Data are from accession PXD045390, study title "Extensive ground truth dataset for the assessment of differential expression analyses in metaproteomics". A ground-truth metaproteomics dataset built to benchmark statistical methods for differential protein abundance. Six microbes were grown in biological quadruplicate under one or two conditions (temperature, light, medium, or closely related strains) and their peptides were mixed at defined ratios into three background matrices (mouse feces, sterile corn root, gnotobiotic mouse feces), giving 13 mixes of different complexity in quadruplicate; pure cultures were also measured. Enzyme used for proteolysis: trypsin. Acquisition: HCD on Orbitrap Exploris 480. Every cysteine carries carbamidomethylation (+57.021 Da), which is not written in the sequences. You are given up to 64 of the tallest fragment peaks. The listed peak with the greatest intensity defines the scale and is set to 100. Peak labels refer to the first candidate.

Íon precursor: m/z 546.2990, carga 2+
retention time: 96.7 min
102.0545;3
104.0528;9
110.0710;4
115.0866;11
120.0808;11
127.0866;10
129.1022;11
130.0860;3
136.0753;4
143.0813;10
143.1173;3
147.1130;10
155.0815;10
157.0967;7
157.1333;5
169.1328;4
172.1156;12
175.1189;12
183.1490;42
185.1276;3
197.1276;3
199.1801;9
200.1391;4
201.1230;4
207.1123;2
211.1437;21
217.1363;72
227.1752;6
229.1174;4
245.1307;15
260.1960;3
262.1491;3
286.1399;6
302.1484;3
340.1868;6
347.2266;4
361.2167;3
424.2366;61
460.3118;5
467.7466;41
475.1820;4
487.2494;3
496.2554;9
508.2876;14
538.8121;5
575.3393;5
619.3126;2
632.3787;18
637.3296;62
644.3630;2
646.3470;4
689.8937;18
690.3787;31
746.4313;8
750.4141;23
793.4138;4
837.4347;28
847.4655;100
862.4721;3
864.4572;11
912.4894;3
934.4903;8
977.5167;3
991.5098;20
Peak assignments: 175.1189 -> y1 +R, 262.1491 -> y2 +S, 361.2167 -> y3 +V, 508.2876 -> y4 +F, 637.3296 -> y5 +E, 750.4141 -> y6 +I, 847.4655 -> y7 +P, 424.2366 -> y7 2+, 245.1307 -> b2 +MI, 619.3126 -> y5-H2O, 217.1363 -> a2, 183.1490 -> IP-CO internal, 211.1437 -> IP internal, 340.1868 -> PIE internal, 102.0545 -> immonium E, 104.0528 -> immonium M, 120.0808 -> immonium F
Best candidate: MIPIEFVSR 0.99
Modifications: none; Mass error: -1.0 ppm; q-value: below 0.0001; Observed mass: 1090.583 Da
Probably co-isolated: VGPFDDISLK [z=2] - 147.1130 -> y1, 157.0967 -> b2, 260.1960 -> y2, 347.2266 -> y3, 460.3118 -> y4, 575.3393 -> y5, 837.4347 -> y7, 934.4903 -> y8, 991.5098 -> y9